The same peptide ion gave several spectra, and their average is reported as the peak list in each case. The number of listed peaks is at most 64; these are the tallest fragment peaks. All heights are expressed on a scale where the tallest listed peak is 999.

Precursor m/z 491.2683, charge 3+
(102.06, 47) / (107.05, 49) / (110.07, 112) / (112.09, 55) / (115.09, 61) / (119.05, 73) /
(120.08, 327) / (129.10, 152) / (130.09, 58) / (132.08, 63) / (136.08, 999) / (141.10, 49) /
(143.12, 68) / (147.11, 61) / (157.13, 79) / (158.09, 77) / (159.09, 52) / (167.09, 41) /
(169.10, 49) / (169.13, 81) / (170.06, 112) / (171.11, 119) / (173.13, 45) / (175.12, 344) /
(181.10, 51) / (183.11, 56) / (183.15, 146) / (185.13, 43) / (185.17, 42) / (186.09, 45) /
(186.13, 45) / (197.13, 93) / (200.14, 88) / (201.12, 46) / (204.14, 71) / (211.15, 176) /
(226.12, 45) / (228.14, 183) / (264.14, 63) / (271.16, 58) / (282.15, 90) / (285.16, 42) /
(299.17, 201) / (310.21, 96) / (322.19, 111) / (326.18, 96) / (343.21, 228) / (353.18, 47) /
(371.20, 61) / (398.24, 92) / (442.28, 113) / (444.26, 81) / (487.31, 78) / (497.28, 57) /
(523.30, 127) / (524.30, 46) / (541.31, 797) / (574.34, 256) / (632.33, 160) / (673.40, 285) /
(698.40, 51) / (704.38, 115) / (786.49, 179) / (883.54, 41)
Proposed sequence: LNAVPTTAYPTPAR [99%]
PTMs: none; Molecular formula: C66H106N18O20; Matched intensity: 54%; Backbone bonds with an ion: 8 of 13; Residues the ladder does not order: L1-N2, P5-A8, P12-A13
Fragment matches: 175.12 = y_1, 343.21 = y_3, 444.26 = y_4, 541.31 = y_5, 271.16 = y_5^2+, 704.38 = y_6, 228.14 = b_2, 299.17 = b_3, 398.24 = b_4, 158.09 = y_1-NH3, 326.18 = y_3-NH3, 523.30 = y_5-H2O, 282.15 = b_3-NH3, 200.14 = a_2, 141.10 = int. PA-CO, 143.12 = int. AV-CO, 169.10 = int. PA, 169.13 = int. VP-CO, 171.11 = int. AV, 186.09 = int. NA, 197.13 = int. VP, 285.16 = int. NAV, 371.20 = int. PTTA, 112.09 = imm(R-NH3), 136.08 = imm(Y), 524.30 = y_5-H2O iso1

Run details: Organism(s): Escherichia coli. The method of fragmentation was HCD.